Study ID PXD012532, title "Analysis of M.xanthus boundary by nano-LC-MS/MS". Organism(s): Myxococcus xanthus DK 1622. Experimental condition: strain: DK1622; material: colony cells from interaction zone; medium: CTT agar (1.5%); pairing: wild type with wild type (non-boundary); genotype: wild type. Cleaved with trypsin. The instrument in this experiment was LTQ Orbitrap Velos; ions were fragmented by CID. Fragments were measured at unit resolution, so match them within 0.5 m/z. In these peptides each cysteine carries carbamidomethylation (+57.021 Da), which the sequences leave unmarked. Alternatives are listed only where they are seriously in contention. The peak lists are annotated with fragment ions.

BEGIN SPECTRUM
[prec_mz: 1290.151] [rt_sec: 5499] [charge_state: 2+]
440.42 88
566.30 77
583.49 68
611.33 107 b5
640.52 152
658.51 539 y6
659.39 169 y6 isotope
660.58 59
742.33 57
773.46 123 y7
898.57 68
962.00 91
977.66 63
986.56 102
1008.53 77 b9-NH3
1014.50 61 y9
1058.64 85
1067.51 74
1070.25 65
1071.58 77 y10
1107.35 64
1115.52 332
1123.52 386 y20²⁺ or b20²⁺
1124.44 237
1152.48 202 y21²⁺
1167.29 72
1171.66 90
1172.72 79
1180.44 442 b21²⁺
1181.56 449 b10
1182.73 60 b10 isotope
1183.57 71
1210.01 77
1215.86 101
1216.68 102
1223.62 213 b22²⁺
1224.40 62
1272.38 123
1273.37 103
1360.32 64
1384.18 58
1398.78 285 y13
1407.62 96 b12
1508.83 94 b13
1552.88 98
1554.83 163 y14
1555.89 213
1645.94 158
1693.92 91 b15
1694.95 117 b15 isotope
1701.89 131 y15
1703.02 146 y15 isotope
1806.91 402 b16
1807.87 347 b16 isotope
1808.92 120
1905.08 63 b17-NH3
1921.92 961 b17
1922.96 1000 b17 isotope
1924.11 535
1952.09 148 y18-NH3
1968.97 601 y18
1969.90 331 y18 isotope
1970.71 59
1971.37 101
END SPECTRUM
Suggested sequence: LYGNYPGLFRPETGQLDPNILSD (very strong, 98%)
PTMs: none | Intensity explained: 66% | Bonds covered: 13 of 22 | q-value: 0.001 | Order taken from the database: L1-Y2, G3-Y5, P6-L8, P11-E12, P18-L21